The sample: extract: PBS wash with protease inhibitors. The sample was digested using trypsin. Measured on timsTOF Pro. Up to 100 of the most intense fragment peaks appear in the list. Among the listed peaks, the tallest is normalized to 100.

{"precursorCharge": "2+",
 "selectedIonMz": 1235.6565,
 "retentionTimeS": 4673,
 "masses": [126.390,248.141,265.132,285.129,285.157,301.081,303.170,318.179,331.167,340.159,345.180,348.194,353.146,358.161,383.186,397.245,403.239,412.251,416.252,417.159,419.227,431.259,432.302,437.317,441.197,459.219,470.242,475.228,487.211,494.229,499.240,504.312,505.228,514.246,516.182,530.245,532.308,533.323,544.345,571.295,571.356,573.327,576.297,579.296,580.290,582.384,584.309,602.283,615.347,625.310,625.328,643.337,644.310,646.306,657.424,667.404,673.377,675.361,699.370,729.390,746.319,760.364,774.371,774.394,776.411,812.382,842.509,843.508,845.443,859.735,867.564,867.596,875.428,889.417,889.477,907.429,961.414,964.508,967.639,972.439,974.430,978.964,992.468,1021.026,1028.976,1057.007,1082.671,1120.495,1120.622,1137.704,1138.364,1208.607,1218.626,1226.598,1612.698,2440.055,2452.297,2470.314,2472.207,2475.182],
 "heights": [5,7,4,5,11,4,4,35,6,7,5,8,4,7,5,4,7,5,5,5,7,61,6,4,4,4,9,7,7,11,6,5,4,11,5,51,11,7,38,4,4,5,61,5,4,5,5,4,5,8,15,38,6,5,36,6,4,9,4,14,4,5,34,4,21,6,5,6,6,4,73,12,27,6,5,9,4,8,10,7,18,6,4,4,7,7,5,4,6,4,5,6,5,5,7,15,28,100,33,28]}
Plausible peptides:
  TELDALMTDETIGNVPILILGNK (0.99)
Calculated mass: 2469.3036 Da
Share of listed intensity explained: 46%
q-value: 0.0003
Precursor neutral mass: 2469.298 Da
What each peak is: 285.157 IGN internal, 318.179 y3, 358.161 ELD internal, 431.259 y4, 441.197 b4-H2O, 530.245 b5, 544.345 y5, 625.328 b6-H2O, 643.337 b6, 657.424 y6, 667.404 y13-H2O^2, 774.371 b7, 867.564 y8, 875.428 b8, 972.439 b9-H2O, 1120.622 y21^2, 1137.704 y11, 2470.314 p